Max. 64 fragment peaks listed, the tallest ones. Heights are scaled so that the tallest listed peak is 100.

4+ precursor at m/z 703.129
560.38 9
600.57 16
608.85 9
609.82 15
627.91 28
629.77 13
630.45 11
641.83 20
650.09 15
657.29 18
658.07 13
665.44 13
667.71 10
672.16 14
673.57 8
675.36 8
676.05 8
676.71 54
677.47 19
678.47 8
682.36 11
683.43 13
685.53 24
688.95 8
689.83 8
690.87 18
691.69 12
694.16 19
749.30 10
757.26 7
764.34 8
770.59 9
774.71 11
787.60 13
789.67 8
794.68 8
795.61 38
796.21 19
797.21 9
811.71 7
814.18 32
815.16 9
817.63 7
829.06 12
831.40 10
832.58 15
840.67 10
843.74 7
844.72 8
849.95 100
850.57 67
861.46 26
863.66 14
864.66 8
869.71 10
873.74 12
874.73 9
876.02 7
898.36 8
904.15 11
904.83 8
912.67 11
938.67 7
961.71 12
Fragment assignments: 814.18: y15²⁺ | 863.66: y16²⁺ +V | 961.71: y18²⁺ +PV | 795.61: y22³⁺ | 849.95: y23³⁺ +Y
Match: VYYPDHLPVVDVVNPGQILFKPGDK - 0.99
Elemental formula: C133H201N31O36 | Share of listed intensity explained: 20% | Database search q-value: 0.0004 | Precursor neutral mass: 2808.487 Da | Order taken from the database: V1-Y2, P4-L7, P8-V9, D11-K25

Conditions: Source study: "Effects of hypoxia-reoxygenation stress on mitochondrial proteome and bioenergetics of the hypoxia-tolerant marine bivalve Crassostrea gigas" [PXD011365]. Derived from Magallana gigas. Digestion protease: trypsin. The fragment scans are low resolution (about ±0.5 m/z).